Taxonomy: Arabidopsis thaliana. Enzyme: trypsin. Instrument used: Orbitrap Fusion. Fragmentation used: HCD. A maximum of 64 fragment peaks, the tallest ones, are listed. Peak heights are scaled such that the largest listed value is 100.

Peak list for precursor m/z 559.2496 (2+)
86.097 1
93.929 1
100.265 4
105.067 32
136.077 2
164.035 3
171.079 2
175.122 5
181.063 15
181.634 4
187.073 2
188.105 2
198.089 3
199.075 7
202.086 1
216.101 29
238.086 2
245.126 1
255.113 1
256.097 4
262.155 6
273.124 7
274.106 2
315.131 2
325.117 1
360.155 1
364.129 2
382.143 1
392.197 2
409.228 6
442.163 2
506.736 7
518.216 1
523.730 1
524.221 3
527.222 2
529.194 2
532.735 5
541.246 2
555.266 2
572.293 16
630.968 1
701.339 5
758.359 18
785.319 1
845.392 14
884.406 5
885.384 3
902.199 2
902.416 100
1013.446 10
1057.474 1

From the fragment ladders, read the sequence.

For the precursor at m/z 559.2496 in charge state 2+, the neutral mass is 1116.485 Da.

y series, reading in from the C-terminus, initial value water plus a proton (19.018):
y1 175.122: +156.104 = R
y2 262.155: +87.033 = S
y3 409.228: +147.073 = F
y4 572.293: +163.065 = Y
y5 701.339: +129.046 = E
y6 758.359: +57.020 = G
y7 845.392: +87.033 = S
y8 902.416: +57.024 = G
From the last y ion up to MH+: 215.08 = tentatively N + T, or Q + S, order unknown

b ladder, read from the N-terminal end, beginning with a proton (1.007):
b2 216.101: +215.094 = tentatively N + T, or Q + S, order unknown
b3 273.124: +57.023 = G
b4 360.155: +87.031 = S

Reading, N- to C-terminus: [215.094]GSGEYFSR (unresolved stretches are given as masses).

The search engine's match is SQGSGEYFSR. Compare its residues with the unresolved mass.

215.094 Da is SQ, whose residues add up to 215.091.
The whole peptide comes to 1116.484 Da, against 1116.485 measured.

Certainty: very high
Explained peaks: immonium Y (136.077); y1 (175.122); int. GE (187.073); a2 (188.105); b2-H2O (198.089); b2-NH3 (199.075); int. GSG (202.086); b2 (216.101); a3 (245.126); b3-H2O (255.113); b3-NH3 (256.097); y2 (262.155); b3 (273.124); int. SGE (274.106); b4 (360.155); y3-NH3 (392.197); y3 (409.228); y9-H2O++ (506.736); int. EYFS (527.222); b6-NH3 (529.194); y4-NH3 (555.266); y4 (572.293); y5 (701.339); y6 (758.359); y7 (845.392); y8-H2O (884.406); y8-NH3 (885.384); y8 (902.416); y9-NH3 (1013.446)